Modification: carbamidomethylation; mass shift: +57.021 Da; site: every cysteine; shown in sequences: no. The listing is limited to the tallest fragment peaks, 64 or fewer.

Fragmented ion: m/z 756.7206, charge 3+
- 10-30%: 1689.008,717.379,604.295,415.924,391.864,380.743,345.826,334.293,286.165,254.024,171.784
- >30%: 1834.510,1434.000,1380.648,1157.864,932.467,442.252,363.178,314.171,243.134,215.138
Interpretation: LEALPQHVSDFVSQLNVEDK
P(correct): 90%
Other contenders: none
Modifications: none
Calculated mass: 2267.1434 Da
Precursor error: -1.5 ppm
Bond coverage: 5 of 19
Protein: Vitellogenin domain-containing protein (apobb.1, A0A671W882)
Species: Sparus aurata
Precursor neutral mass: 2267.140 Da
Order taken from the database: L1-E2, L4-V12, S13-Q14, N16-K20
Peak identities: a2 215.138, b2 243.134, b3 314.171, int PQH 363.178, y5 604.295, y6 717.379, y8 932.467

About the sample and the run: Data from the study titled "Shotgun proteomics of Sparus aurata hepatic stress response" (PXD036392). Species: Sparus aurata. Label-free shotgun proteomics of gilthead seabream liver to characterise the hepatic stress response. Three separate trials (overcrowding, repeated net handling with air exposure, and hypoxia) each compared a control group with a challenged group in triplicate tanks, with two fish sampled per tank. The sample: material: liver; trial: overcrowding; time: 54 days. The protein sample was treated with trypsin for digestion. Data were collected on Q Exactive.